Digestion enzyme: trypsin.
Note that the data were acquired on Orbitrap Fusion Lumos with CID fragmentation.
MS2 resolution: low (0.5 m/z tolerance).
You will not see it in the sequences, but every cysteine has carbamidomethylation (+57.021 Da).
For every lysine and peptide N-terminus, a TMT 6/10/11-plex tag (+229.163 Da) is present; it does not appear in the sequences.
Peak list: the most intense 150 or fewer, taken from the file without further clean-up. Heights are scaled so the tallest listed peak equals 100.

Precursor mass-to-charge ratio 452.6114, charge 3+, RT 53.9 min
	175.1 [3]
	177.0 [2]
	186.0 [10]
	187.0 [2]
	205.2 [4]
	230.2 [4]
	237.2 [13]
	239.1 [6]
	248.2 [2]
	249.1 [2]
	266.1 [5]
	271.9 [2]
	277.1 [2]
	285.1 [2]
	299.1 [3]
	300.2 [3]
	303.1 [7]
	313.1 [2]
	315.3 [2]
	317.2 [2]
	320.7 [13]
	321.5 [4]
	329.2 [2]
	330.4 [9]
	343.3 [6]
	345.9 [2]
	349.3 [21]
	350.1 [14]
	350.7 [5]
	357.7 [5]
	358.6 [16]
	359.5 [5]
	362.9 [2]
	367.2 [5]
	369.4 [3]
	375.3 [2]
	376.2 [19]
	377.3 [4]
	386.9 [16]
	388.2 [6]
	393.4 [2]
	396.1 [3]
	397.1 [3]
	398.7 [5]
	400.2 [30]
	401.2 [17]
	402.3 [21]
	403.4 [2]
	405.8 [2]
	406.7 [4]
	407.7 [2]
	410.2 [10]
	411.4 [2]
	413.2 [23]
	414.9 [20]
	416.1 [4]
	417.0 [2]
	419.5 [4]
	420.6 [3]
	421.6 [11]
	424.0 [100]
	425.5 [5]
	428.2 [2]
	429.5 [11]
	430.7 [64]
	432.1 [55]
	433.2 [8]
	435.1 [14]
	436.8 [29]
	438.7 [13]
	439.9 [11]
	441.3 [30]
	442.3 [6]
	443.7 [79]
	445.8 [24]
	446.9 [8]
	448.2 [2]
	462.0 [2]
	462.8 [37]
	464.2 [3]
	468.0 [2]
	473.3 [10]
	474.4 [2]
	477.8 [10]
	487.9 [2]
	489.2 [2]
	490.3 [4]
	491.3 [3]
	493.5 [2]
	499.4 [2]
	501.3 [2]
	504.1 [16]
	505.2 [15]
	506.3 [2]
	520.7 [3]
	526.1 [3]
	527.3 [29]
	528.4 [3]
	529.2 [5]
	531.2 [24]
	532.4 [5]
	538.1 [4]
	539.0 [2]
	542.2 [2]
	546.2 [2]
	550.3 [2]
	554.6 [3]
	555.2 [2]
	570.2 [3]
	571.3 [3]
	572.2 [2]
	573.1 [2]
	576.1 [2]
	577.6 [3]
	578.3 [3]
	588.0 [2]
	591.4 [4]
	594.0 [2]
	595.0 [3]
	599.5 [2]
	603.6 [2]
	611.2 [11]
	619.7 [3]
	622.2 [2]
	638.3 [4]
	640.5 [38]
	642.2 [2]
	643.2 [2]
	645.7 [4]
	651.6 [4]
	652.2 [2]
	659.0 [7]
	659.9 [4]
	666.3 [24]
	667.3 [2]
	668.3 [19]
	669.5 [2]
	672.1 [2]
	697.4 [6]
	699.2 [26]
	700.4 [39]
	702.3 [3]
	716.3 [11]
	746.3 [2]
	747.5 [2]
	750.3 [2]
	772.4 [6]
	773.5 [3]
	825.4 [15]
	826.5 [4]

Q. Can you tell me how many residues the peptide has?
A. 10 residues in total.

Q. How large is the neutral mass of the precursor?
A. In daltons, 1354.812, from (m/z − 1.00728) × 3.

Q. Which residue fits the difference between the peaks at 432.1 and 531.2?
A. gap=99.1; residue=valine (V); residue mass=99.1

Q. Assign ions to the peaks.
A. 175.1 y1, 303.1 y2, 432.1 y3, 531.2 y4, 330.4 y5++, 716.3 y6, 358.6 y6++, 640.5 b4, 697.4 b5, 349.3 b5++, 825.4 b6, 413.2 b6++, 462.8 b7++, 527.3 b3 or b8++, 433.2 y3 13C, 532.4 y4 13C, 826.5 b6 13C

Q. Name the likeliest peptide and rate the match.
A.
- ALLLGQVEQR: very strong, 99%

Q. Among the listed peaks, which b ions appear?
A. b4, b5, b6 and b7.

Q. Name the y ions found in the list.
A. y1, y2, y3, y4, y5 and y6.

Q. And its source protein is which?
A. Sialoadhesin (J9T303), residues 87 to 96; the same sequence is also encoded elsewhere (other genes: 7).